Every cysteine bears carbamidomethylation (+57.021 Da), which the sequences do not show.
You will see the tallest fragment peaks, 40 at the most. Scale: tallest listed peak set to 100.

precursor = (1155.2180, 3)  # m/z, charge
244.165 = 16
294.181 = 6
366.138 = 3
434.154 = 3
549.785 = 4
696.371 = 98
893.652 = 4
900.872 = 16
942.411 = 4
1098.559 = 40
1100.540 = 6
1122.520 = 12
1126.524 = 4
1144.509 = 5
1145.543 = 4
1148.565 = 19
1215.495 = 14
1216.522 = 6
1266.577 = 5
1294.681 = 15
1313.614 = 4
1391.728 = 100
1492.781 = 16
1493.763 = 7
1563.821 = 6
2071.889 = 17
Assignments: 244.165 y2 +PK, 1098.559 y9, 549.785 y9^2+, 1294.681 y11 +PV, 1391.728 y12 +P, 696.371 y12^2+, 1492.781 y13 +T, 1563.821 y14 +A, 1215.495 b11, 900.872 b17^2+, 2071.889 b20 +VAT, 294.181 int. PPV
Putative IDs:
1. DSSTSYTETKDPSSGQEVATPPVPQLQVCEPK at M+1 0.90
Modifications: only the fixed ones
Molecular formula: C146H232N38O57S
Calculated mass: 3461.6144 Da
Bond coverage: 8 of 31
From protein: Apoptotic chromatin condensation inducer in the nucleus (ACIN1, Q9UKV3)
Residues: 663-694
Organism: Homo sapiens
Measured neutral mass: 3462.632 Da (M+1 peak)
Stretches of unproven order: D1-D11, P12-E17, P22-V23, P24-E30, P31-K32

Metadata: Sampled organism(s): Homo sapiens. The sample: material: colon mucosal biopsy (sigmoid colon); clinical group: healthy; treatment: RNAlater; time: 0 min before stabilization; method: label-free nanoLC-MS/MS, Q Exactive Plus, positive HCD. Protein digestion was performed with trypsin. Fragment ions were generated by HCD.